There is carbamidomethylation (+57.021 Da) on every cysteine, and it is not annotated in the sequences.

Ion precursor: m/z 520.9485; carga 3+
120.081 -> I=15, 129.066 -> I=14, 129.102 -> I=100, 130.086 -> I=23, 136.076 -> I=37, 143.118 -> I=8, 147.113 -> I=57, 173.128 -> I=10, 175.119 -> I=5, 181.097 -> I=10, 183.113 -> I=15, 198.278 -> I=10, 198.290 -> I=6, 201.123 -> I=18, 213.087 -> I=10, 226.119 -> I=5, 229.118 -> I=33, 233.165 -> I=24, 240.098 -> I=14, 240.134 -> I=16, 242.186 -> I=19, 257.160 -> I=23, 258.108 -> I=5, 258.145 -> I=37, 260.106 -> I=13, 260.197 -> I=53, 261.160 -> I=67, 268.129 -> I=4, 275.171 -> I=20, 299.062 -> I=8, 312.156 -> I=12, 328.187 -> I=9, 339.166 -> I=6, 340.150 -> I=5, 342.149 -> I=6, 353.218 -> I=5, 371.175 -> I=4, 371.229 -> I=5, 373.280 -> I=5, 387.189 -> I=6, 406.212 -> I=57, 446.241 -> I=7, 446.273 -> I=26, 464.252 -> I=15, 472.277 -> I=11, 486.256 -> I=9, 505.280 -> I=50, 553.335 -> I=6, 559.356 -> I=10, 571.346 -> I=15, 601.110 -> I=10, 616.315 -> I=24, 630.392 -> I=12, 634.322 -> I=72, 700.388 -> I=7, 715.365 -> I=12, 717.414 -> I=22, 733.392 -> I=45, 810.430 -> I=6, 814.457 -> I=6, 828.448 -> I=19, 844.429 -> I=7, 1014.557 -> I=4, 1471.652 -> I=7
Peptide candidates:
* IKETVEQVEVMQK | high, 99%
PTMs: none
Calculated mass: 1559.8229 Da
Precursor error: +0.5 ppm
Cleavages seen: 11 of 12
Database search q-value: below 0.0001
Neutral mass: 1559.824 Da
Peak annotations:
129.102: y1-18
130.086: y1-17
147.113: y1
173.128: int TV-28
183.113: int TV-18
201.123: int TV
229.118: int VE
240.098: int EQ-18
242.186: b2
257.160: y2-18
258.108: int EQ
258.145: y2-17
260.106: int MQ
275.171: y2
328.187: int VEV
353.218: b3-18
371.229: b3
406.212: y3
472.277: b4
505.280: y4
553.335: b5-18
571.346: b5
616.315: y5-18
634.322: y5
700.388: b6
715.365: y12-18^2+
733.392: y6
810.430: b7-18
828.448: b7
844.429: y7-17
Apparently also in the isolation window: KAYTPQENALATVR, 3+, precursor 521.28. Ions: y1 175.119, y4 446.273, b4 464.252, y5 559.356, y6 630.392

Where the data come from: Material from Schistosoma mansoni was analysed. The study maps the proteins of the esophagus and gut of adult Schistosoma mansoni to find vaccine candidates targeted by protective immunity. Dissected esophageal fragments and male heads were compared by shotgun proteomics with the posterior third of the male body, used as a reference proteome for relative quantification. Experimental condition: material: esophageal fragment; time: adult, 45 days after mouse infection. The protease here was trypsin.